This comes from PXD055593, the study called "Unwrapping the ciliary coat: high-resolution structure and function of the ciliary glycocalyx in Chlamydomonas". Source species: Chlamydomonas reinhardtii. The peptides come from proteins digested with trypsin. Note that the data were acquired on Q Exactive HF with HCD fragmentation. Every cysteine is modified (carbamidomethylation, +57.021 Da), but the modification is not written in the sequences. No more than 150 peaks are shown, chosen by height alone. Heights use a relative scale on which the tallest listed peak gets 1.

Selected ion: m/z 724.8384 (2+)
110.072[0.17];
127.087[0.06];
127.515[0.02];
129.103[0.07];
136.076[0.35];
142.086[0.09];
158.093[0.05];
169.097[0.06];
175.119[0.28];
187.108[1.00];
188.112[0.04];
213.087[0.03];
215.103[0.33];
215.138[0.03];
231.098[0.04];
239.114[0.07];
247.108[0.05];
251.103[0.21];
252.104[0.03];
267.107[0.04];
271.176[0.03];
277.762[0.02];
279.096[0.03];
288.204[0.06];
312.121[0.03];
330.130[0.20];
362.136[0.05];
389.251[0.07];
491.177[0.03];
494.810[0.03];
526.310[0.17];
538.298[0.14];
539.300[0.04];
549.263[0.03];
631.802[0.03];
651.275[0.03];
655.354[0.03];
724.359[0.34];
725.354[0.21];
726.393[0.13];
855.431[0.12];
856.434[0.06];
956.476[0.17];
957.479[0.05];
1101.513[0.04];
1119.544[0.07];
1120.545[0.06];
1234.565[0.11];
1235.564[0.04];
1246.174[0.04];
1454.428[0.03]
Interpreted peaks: y_1 at 175.119 | y_2 at 288.204 | y_3 at 389.251 | y_4 at 526.310 | y_5 at 655.354 | y_7 at 855.431 | y_8 at 956.476 | y_9 at 1119.544 | y_10 at 1234.565 | b_2 at 215.103 | b_3 at 330.130 | y_1-NH3 at 158.093 | y_2-NH3 at 271.176 | b_3-H2O at 312.121 | a_2 at 187.108 | internal TE-H2O at 213.087 | internal TI at 215.138 | internal TE at 231.098 | internal HT at 239.114 | internal DY-CO at 251.103 | internal EH at 267.107 | internal DY at 279.096 | imm H at 110.072 | imm Y at 136.076 | a_2 isotope at 188.112 | internal DY-CO isotope at 252.104 | y_7 isotope at 856.434 | y_8 isotope at 957.479 | y_9 isotope at 1120.545 | y_10 isotope at 1235.564
Rank 1: DVDYTEAEHTIR
Confidence in the match: secure, 99%
Chemical formula: C61H93N17O24 | Theoretical neutral mass: 1447.6579 Da | Precursor mass error: +3.0 ppm | Precursor neutral mass: 1447.662 Da | Order not shown by the fragments: D1-V2, E6-A7